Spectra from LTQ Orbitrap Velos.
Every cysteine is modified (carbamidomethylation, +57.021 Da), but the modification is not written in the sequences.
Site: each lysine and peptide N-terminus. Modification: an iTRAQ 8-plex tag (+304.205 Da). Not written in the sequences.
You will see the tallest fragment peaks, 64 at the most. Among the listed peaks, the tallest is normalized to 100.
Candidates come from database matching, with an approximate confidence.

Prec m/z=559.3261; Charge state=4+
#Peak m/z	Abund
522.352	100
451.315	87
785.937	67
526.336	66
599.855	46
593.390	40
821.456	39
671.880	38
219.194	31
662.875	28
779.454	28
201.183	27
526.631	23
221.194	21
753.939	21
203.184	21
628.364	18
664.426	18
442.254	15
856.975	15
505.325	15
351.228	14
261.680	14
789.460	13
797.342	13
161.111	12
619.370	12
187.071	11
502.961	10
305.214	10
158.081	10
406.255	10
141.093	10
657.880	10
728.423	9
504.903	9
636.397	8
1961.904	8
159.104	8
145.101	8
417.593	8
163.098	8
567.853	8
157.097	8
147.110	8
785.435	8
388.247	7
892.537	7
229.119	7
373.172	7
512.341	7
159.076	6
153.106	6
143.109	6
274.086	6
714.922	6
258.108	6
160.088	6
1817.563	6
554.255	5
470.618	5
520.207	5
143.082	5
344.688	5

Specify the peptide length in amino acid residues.
A total of 13 residues.

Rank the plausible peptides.
TVNKM(ox)GSIDAAAK, probability 99%

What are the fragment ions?
y1: 451.32
y2: 522.35
y2^2: 261.68
y3: 593.39
y4: 664.43
y5: 779.45
y6: 892.54
b1: 406.26
b2: 505.33
b3: 619.37
b4^2: 526.34
b5^2: 599.86
b6^2: 628.36
b7^2: 671.88
b8^2: 728.42
b9^2: 785.94
b10^2: 821.46
b11^2: 856.98
b7-H2O^2: 662.88
internal AA: 143.08
internal DA-CO: 159.08
internal DA: 187.07
internal ID: 229.12
internal DAA: 258.11
internal GSID: 373.17
whole tag: 305.21

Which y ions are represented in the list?
y1, y2, y3, y4, y5 and y6.

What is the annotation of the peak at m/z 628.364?
The signal at m/z 628.364 corresponds to b6^2, namely the first 6 residues (TVNKMG), charge 2+.

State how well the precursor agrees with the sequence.
Taking 559.3290 as the calculated m/z, the error equals -5.2 ppm.